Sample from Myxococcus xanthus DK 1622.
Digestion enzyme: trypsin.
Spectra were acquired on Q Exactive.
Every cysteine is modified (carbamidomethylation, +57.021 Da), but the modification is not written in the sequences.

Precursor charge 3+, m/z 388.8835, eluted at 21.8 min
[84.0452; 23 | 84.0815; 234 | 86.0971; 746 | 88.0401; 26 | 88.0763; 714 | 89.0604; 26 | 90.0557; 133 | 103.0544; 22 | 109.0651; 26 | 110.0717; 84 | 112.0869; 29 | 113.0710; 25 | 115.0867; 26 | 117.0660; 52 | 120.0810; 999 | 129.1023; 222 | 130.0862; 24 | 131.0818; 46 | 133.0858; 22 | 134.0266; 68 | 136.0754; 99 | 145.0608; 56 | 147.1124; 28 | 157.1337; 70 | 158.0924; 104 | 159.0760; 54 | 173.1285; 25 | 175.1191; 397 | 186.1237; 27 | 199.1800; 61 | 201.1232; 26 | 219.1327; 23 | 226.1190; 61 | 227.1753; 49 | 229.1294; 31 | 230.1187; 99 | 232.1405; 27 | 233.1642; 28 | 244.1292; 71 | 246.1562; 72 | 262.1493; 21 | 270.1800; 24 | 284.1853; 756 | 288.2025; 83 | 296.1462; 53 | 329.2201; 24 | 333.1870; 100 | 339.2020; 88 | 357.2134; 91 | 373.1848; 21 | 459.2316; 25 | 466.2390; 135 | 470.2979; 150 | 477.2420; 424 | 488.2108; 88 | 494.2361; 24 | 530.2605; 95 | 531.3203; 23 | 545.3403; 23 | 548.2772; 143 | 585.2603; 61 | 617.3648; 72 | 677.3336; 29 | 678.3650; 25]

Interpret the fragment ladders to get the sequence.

A neutral mass of 1163.629 Da follows from the precursor at m/z 388.8835 with charge 3+.

y ions in order from the C-terminus, measured from water plus a proton (19.018):
y1 175.1191: +156.1013 = R
y2 246.1562: +71.0371 = A
y3 333.1870: +87.0308 = S
y5 477.2420: +144.0550 = perhaps G + S (order unknown)
y6 548.2772: +71.0352 = A
Spacing between the final y ion and MH+: 616.36 = a gap of unknown composition

The b ladder begins at 1.007 (a proton) and is read from the N-terminus:
b2 244.1292: +243.1219 = perhaps D + K, or R + S (order unknown)
b3 357.2134: +113.0842 = L/I
b4 470.2979: +113.0845 = L/I
b5 617.3648: +147.0669 = F

Reading, N- to C-terminus: [243.1219]LLFA[144.0550]SAR (unresolved stretches are given as masses). Each L may be isoleucine.

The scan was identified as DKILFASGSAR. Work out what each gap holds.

243.1219 Da is DK, whose residues add up to 243.122.
144.0550 Da is SG, whose residues add up to 144.053.
The peptide's calculated mass is 1163.630 Da.

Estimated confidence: 99%
Fragment assignments: imm(F) = 120.08, imm(L/I) = 86.10, y5+ = 477.24, y1+ = 175.12, imm(K-NH3) = 84.08, b4+ = 470.30, y6+ = 548.28, y1-NH3+ = 158.09, y3+ = 333.19, y5-H2O++ = 230.12, b3+ = 357.21, b3-H2O+ = 339.20, b5+ = 617.36, y2+ = 246.16, b2+ = 244.13, b2-H2O+ = 226.12, internal IL-CO = 199.18, internal SG = 145.06, internal AS = 159.08, internal SG-CO = 117.07, internal IL = 227.18, internal AS-CO = 131.08, y2-NH3+ = 229.13, imm(R-NH3) = 112.09, y7-H2O+ = 677.33, a1+ = 88.04, y5-H2O+ = 459.23, a3+ = 329.22, y4-NH3+ = 373.18